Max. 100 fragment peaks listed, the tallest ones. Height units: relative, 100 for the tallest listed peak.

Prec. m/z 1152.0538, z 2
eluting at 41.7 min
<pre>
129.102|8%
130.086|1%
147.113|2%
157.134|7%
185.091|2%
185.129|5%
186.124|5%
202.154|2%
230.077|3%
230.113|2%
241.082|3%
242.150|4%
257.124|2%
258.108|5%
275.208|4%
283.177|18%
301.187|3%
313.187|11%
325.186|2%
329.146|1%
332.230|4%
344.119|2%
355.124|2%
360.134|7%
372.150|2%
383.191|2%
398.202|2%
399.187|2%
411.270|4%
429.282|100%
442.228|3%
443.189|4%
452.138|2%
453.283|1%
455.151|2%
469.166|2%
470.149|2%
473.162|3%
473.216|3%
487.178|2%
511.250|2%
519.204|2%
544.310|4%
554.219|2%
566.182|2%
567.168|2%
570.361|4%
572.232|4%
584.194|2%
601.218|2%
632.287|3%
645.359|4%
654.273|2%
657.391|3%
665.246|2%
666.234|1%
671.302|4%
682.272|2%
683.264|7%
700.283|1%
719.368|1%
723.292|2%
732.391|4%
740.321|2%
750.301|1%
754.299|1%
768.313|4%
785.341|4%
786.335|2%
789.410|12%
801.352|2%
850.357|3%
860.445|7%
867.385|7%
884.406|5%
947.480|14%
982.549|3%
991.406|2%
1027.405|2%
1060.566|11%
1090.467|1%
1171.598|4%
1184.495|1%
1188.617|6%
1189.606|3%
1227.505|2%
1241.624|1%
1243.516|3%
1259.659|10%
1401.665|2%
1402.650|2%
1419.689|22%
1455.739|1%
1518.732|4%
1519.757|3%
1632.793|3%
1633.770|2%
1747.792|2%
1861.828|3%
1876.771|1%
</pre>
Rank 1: ALQENDNVC(cam)AQLSAGSTDPGKK
Match confidence: very high, 99%
Modified residues: carbamidomethylation on C9
Precursor mass error: +3.1 ppm
Share of listed intensity explained: 75%
Backbone bonds with an ion: 19 of 21
Protein match: CCR4-NOT transcription complex subunit 10 (CNOT10, Q9H9A5)
Observed mass: 2302.093 Da
Residues whose order the peaks leave open: A1-L2, N5-D6
Peak assignments:
- y1-H2O, 129.10
- y1-NH3, 130.09
- y1, 147.11
- a2, 157.13
- b2, 185.13
- int(GK), 186.12
- int(ND), 230.08
- int(QE-CO), 230.11
- int(LQ), 242.15
- int(QE), 258.11
- y2, 275.21
- int(PGK), 283.18
- b3, 313.19
- int(DNV), 329.15
- y3, 332.23
- int(NDN), 344.12
- int(C(cam)AQ), 360.13
- int(QEN), 372.15
- int(DPGK), 398.20
- y4-H2O, 411.27
- y4, 429.28
- b4, 442.23
- int(NDNV), 443.19
- int(ENDN), 473.16
- int(C(cam)AQL), 473.22
- int(QEND), 487.18
- y5, 544.31
- y6, 645.36
- b6-NH3, 654.27
- b6, 671.30
- y7, 732.39
- b7-NH3, 768.31
- b7, 785.34
- y8, 789.41
- y9, 860.45
- b8-NH3, 867.39
- b8, 884.41
- y10, 947.48
- b9-NH3, 1027.41
- y11, 1060.57
- y12-NH3, 1171.60
- y12, 1188.62
- y13, 1259.66
- y14-H2O, 1401.67
- y14-NH3, 1402.65
- y14, 1419.69
- y16, 1632.79

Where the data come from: Source species: Homo sapiens. Enzymatic digestion was performed using trypsin. Fragmentation type: HCD.